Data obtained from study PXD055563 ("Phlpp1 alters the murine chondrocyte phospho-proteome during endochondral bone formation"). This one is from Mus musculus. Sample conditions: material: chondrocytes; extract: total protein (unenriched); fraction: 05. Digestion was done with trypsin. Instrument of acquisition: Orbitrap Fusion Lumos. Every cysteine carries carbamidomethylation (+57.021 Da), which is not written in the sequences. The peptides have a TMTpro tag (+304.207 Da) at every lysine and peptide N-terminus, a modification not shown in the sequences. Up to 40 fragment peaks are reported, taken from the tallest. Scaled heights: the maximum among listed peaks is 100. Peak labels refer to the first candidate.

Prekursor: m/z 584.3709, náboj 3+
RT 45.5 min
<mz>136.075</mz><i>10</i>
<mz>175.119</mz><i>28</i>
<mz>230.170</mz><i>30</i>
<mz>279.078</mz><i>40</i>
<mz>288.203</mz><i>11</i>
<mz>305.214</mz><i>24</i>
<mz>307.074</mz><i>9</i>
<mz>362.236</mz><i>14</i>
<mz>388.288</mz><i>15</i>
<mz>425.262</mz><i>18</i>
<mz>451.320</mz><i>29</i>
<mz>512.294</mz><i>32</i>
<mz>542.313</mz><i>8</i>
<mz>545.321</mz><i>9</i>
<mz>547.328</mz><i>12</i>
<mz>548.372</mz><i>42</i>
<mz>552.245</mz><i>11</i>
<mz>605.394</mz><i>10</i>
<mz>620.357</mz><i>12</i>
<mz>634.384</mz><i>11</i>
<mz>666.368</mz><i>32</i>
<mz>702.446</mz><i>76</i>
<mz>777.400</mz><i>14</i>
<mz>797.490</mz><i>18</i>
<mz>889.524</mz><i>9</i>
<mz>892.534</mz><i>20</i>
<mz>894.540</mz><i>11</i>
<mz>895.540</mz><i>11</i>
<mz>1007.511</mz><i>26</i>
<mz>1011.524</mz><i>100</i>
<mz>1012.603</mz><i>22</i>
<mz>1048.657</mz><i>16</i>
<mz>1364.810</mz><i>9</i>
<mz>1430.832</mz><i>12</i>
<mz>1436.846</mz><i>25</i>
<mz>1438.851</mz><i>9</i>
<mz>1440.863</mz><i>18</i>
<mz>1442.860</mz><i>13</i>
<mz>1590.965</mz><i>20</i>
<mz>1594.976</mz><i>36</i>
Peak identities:
y1 +K 451.320
y2 +P 548.372
y3 +G 605.394
y4 +P 702.446
b1 +G 362.236
whole tag 305.214
Putative peptide: GPTGKPGPK (confidence 99%)
Mods: only the fixed ones
Formula: C61[13C]21H138N14[15N]6O20
Calculated mass: 1750.0923 Da
Precursor error: -0.8 ppm
Share of listed intensity explained: 22%
Backbone bonds with an ion: 5 of 8
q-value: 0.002
Order taken from the database: P2-K5